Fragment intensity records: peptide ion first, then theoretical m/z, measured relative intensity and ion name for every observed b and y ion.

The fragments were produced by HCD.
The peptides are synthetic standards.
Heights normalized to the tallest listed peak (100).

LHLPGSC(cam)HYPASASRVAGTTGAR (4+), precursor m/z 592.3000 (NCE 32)
175.119   3% y1
251.150   46% b2
364.234   26% b3
434.569   6% y14^3
451.719   10% b8^2
523.789   2% y11^2
533.250   4% b9^2
534.610   1% y16^3
562.294   1% y6
567.305   4% y12^2
587.953   2% y17^3
602.823   5% y13^2
617.295   3% b11^2
633.331   2% y7
635.971   5% y19^3
651.350   100% y14^2
668.322   82% y20^3
706.017   29% y21^3
732.881   17% y15^2
765.371   4% b7
801.411   7% y16^2
881.426   2% y17^2
902.430   5% b8
953.453   3% y19^2
1001.979   2% y20^2
1065.493   2% b9

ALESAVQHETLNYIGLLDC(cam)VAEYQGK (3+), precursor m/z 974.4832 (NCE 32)
147.113   11% y1
185.128   33% b2
204.134   53% y2
332.193   37% y3
401.203   4% b4
472.240   11% b5
477.721   4% y8^2
495.256   82% y4
533.762   12% b10^2
571.309   10% b6
590.304   11% b11^2
624.299   53% y5
647.325   50% b12^2
648.319   6% y11^2
695.336   83% y6
699.367   4% b7
728.857   76% b13^2
785.399   5% b14^2
794.404   28% y7
813.910   20% b15^2
814.903   4% y14^2
836.426   12% b8
928.467   4% y16^2
954.435   45% y8
965.469   21% b9
1066.516   32% b10
1069.462   100% y9
1149.575   4% b21^2
1179.600   26% b11
1182.546   57% y10
1293.643   65% b12
1295.628   21% b23^2
1295.630   21% y11
1352.651   81% y12
1456.707   36% b13
1465.736   12% y13
1569.791   14% b14
1626.812   13% b15
1628.799   5% y14
1739.896   5% b16
1742.842   3% y15

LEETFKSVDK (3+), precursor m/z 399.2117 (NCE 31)
147.113   100% y1
243.134   28% b2
262.140   38% y2
361.208   9% y3
362.205   11% y6^2
372.177   11% b3
412.729   22% y7^2
448.240   59% y4
477.251   23% y8^2
541.772   53% y9^2
576.335   42% y5
723.404   32% y6
824.451   31% y7

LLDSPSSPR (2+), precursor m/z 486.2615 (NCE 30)
175.119   7% y1
227.175   26% b2
272.148   3% y5^2
272.172   2% y2
315.664   3% y6^2
342.202   12% b3
429.234   4% b4
429.719   2% y8^2
446.236   5% y4
543.289   40% y5
630.321   37% y6
745.348   100% y7
858.432   15% y8

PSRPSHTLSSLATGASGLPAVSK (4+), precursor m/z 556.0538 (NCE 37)
147.113   7% y1
185.092   2% b2
234.145   23% y2
251.155   15% y5^2
307.697   1% y6^2
331.672   8% b6^2
333.213   18% y3
341.193   7% b3
379.724   1% y8^2
382.196   19% b7^2
404.250   9% y4
412.223   3% b12^3
438.738   19% b8^2
482.254   18% b9^2
501.303   100% y5
525.770   39% b10^2
574.304   7% b18^3
582.312   23% b11^2
595.323   1% y19^3
614.387   7% y6
617.831   19% b12^2
662.337   11% b6
668.354   5% b13^2
671.409   23% y7
696.865   11% b14^2
732.384   3% b15^2
758.441   26% y8
763.385   5% b7
804.410   1% b17^2
829.478   4% y9
876.469   6% b8
886.499   6% y10
963.501   2% b9
987.547   1% y11
1050.533   2% b10
1163.617   2% b11
1234.654   2% b12

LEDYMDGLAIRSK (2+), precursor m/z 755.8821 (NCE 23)
147.113   18% y1
234.145   13% y2
243.134   42% b2
358.161   42% b3
390.246   21% y3
574.367   54% y5
577.305   45% y10^2
634.819   70% y11^2
699.340   68% y12^2
744.473   100% y7
767.292   46% b6
859.500   49% y8
1153.603   14% y10
1268.630   47% y11

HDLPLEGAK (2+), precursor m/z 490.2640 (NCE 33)
147.113   37% y1
218.150   14% y2
232.119   3% b4^2
253.093   100% b2
275.171   47% y3
288.661   2% b5^2
307.679   1% y6^2
353.182   7% b6^2
366.177   45% b3
381.693   2% b7^2
404.214   25% y4
463.230   10% b4
517.298   7% y5
576.314   22% b5
614.351   83% y6
705.357   9% b6
727.435   54% y7
762.378   18% b7
833.415   8% b8
842.462   60% y8

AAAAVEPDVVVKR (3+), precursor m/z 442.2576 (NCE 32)
143.081   76% b2
175.119   20% y1
214.119   33% b3
251.179   2% y4^2
285.156   8% b4
300.713   9% y5^2
303.214   11% y2
358.227   4% y6^2
384.224   1% b5
402.282   24% y3
406.753   100% y7^2
471.274   5% y8^2
501.351   31% y4
513.267   1% b6
520.809   5% y9^2
556.327   5% y10^2
591.846   3% y11^2
600.419   25% y5
627.364   1% y12^2
715.446   19% y6
812.499   95% y7
941.541   17% y8
1040.610   3% y9